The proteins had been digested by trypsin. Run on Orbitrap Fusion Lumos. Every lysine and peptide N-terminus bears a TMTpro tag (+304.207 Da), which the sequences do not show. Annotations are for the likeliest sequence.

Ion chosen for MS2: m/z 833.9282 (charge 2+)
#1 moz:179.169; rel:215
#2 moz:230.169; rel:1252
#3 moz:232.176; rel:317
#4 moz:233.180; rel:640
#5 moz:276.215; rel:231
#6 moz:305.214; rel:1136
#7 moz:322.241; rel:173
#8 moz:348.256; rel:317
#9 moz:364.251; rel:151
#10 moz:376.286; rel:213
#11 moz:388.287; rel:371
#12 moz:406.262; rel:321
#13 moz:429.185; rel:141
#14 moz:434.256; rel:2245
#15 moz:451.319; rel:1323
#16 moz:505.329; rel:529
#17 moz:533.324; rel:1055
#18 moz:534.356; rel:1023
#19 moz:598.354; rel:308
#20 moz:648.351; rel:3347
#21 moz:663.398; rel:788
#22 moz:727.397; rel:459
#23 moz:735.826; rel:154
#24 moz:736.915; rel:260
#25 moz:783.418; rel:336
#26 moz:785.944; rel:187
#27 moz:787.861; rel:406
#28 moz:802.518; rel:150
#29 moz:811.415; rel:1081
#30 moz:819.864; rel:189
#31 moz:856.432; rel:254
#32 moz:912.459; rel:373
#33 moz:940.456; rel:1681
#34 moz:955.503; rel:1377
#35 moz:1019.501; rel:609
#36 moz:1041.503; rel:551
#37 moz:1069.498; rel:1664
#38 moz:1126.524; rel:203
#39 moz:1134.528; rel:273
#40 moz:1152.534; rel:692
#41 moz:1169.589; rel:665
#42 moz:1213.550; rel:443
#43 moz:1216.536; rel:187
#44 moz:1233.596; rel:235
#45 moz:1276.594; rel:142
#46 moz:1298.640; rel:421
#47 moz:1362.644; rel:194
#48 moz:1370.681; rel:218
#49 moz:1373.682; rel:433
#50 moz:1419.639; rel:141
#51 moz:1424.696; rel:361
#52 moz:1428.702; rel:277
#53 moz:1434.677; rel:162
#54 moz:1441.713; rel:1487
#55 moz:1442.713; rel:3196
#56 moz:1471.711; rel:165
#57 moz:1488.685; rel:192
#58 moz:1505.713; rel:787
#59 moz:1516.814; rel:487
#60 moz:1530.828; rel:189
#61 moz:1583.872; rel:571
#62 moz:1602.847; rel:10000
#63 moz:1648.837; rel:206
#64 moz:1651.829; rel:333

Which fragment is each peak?
  451.319 y(1)
  598.354 y(2)
  727.397 y(3)
  856.432 y(4)
  1019.501 y(5)
  1134.528 y(6)
  1233.596 y(7)
  434.256 b(1)
  533.324 b(2)
  648.351 b(3)
  811.415 b(4)
  940.456 b(5)
  1069.498 b(6)
  1216.536 b(7)
  534.356 y(2)-CH4SO
  663.398 y(3)-CH4SO
  955.503 y(5)-CH4SO
  1152.534 b(7)-CH4SO
  406.262 a(1)
  505.329 a(2)
  783.418 a(4)
  912.459 a(5)
  1041.503 a(6)
  305.214 intact tag

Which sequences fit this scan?
1. EVDYEEM(+15.99)K 0.99